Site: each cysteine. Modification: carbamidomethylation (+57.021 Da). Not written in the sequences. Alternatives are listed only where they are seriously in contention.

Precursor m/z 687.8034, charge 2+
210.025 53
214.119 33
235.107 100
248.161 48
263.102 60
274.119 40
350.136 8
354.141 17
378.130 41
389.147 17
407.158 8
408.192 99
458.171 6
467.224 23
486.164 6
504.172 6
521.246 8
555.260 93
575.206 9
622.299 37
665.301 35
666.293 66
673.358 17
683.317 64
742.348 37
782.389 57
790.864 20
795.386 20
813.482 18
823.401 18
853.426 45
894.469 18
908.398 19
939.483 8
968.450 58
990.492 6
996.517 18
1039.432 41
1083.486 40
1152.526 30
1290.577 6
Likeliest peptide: GSFDDAVQFCTK
Reliability: 99%
Also possible: none in contention
Calculated monoisotopic mass: 1373.5922 Da | Precursor mass error: +0.1 ppm | Share of listed intensity explained: 66% | Cleavages seen: 8 of 11 | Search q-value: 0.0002 | Observed mass: 1373.592 Da | Peptide ends: one end was not made by the enzyme
Peak annotations: 248.161 y2, 408.192 y3, 555.260 y4, 683.317 y5, 782.389 y6, 853.426 y7, 968.450 y8, 1083.486 y9, 407.158 b4, 665.301 y5-H2O, 666.293 y5-NH3, 274.119 b3-H2O, 389.147 b4-H2O, 504.172 b5-H2O, 575.206 b6-H2O, 235.107 internal SF, 263.102 internal FD, 350.136 internal SFD, 378.130 internal FDD

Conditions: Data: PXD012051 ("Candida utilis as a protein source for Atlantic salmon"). Organism(s): Salmo salar. Protease: trypsin. For these measurements the instrument was Q Exactive.